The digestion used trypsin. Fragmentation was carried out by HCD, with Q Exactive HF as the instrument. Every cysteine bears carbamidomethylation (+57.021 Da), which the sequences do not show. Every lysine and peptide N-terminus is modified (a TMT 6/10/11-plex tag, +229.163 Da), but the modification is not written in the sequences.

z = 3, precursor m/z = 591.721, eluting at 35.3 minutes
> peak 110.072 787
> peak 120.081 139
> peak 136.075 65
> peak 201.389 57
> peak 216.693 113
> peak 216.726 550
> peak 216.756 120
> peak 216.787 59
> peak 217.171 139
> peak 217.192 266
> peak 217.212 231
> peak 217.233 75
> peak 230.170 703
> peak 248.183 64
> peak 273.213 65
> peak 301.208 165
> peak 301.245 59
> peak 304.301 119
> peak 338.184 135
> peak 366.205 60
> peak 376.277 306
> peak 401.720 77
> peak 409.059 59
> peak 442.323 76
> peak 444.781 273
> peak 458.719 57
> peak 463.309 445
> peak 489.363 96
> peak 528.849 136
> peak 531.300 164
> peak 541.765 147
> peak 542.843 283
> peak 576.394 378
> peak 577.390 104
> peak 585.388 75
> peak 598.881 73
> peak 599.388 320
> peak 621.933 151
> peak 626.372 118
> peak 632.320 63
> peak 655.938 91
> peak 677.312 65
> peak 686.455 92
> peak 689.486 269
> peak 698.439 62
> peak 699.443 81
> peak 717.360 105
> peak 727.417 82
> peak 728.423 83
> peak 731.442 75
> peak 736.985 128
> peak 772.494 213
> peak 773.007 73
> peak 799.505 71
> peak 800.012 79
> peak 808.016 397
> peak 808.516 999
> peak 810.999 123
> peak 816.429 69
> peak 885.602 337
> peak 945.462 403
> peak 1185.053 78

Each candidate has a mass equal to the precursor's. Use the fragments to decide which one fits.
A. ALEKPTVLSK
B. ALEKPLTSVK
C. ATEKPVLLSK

ATEKPVLLSK, option C. Looking at matched b and y ions, we get 8 for A, 4 for B and 14 for C.

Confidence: confident
Peak annotations: 376.28 y1 +K | 463.31 y2 +S | 576.39 y3 +L | 689.49 y4 +L | 885.60 y6 +PV | 621.93 y7(2+) +K | 686.46 y8(2+) +E | 736.99 y9(2+) +T | 301.21 b1 +A | 531.30 b3 +TE | 444.78 b4(2+) +K | 542.84 b6(2+) +PV | 599.39 b7(2+) +L | 699.44 b9(2+) +LS | 273.21 a1 | 230.17 whole tag